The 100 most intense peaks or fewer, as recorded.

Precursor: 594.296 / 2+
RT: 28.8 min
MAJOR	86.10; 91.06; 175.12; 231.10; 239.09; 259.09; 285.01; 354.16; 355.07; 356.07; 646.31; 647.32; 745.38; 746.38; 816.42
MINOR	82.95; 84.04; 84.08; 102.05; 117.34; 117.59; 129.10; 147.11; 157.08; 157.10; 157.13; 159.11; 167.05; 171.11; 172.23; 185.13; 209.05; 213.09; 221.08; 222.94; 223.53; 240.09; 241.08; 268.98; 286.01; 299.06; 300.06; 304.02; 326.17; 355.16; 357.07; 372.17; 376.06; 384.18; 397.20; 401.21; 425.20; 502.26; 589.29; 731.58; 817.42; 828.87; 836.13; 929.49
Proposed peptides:
1. EELAVGSTPER: very strong, 99%
Formula: C49H82N14O20
Share of listed intensity explained: 62%
Bonds covered: 8 of 10
Source protein: Phosphohistidine phosphatase SixA (NITMOv2_2101, A0A0K2GC44)
Location: 80-90
Organism: Nitrospira moscoviensis
Neutral mass: 1186.577 Da
Order not shown by the fragments: P9-E10
Fragment ions:
* 84.04 = E-H2O immonium
* 86.10 = L/I immonium
* 102.05 = a1
* 129.10 = int(VG-CO)
* 157.10 = int(VG)
* 157.13 = int(LA-CO)
* 171.11 = int(AV)
* 175.12 = y1
* 185.13 = int(LA)
* 231.10 = a2
* 241.08 = b2-H2O
* 259.09 = b2
* 354.16 = b3-H2O
* 355.16 = b3-H2O isotope
* 372.17 = b3
* 384.18 = y3-NH3
* 401.21 = y3
* 425.20 = b4-H2O
* 502.26 = y4
* 589.29 = y5
* 646.31 = y6
* 647.32 = y6 isotope
* 745.38 = y7
* 746.38 = y7 isotope
* 816.42 = y8
* 817.42 = y8 isotope
* 929.49 = y9

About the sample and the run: Sample origin: Nitrospira moscoviensis. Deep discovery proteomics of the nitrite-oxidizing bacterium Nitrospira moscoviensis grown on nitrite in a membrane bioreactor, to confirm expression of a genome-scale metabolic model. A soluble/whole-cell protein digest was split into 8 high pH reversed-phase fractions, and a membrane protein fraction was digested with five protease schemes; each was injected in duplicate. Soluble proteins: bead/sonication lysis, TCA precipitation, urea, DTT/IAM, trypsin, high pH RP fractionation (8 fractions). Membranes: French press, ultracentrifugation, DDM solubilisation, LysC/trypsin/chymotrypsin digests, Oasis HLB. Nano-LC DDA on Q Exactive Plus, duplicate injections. Recorded for this sample: run type: fraction series; strain: M-1; genome: NZ_CP011801.1; material: cells; medium: NOB mineral salts medium with nitrite; setting: membrane bioreactor, steady state; extract: soluble protein fraction, high pH reversed-phase fractionated; fraction: high pH fraction 1. Enzyme used for proteolysis: trypsin.